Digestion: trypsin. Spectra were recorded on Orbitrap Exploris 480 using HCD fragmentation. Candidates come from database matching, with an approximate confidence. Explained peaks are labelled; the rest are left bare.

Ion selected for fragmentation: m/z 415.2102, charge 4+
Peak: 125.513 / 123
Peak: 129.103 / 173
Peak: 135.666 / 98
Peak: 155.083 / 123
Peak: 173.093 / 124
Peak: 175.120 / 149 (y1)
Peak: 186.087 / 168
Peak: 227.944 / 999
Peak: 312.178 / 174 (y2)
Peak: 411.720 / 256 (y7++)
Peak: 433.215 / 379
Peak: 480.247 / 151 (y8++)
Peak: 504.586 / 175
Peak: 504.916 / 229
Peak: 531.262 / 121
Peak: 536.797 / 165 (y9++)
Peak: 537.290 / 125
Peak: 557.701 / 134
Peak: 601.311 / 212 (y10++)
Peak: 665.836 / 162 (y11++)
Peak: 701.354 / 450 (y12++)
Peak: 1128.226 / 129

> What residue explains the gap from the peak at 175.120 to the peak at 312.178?
The gap equals 137.058 and corresponds to histidine (H), which has a residue mass of 137.059.

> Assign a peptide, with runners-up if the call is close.
AGQAEELHRAPGEHR
Confidence: near certain, 99%